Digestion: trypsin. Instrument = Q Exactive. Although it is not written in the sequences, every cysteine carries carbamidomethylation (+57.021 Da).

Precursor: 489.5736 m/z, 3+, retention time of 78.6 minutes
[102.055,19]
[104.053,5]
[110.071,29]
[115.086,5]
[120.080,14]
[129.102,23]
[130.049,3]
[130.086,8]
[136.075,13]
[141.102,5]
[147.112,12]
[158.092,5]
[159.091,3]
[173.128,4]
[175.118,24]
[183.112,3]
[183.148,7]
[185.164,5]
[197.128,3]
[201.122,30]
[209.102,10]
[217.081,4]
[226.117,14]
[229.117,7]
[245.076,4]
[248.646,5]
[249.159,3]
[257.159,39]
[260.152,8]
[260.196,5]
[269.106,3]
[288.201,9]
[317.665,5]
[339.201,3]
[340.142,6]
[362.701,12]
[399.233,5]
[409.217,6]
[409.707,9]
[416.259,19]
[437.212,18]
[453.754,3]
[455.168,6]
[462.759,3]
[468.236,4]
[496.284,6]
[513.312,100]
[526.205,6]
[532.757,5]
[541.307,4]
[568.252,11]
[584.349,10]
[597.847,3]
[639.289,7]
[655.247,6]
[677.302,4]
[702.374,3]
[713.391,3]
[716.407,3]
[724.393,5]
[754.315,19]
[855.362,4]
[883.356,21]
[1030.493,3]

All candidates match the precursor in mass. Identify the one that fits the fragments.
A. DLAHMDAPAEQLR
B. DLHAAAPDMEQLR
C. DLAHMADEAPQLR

DLAHMADEAPQLR, choice C. Matched b and y ions stand at 9 for A, 6 for B and 14 for C.

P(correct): 99%
Fragment ions: 175.118 [y1]; 288.201 [y2]; 416.259 [y3]; 513.312 [y4]; 257.159 [y4++]; 584.349 [y5]; 713.391 [y6]; 1030.493 [y9]; 229.117 [b2]; 437.212 [b4]; 568.252 [b5]; 639.289 [b6]; 754.315 [b7]; 883.356 [b8]; 158.092 [y1-NH3]; 399.233 [y3-NH3]; 496.284 [y4-NH3]; 248.646 [y4-NH3++]; 201.122 [a2]; 409.217 [a4]; 855.362 [a8]; 209.102 [int. AH]; 217.081 [int. DE-CO]; 226.117 [int. PQ]; 245.076 [int. DE]; 269.106 [int. HM]; 339.201 [int. PQL]; 340.142 [int. AHM]; 455.168 [int. HMAD]; 102.055 [immonium E]; 104.053 [immonium M]; 110.071 [immonium H]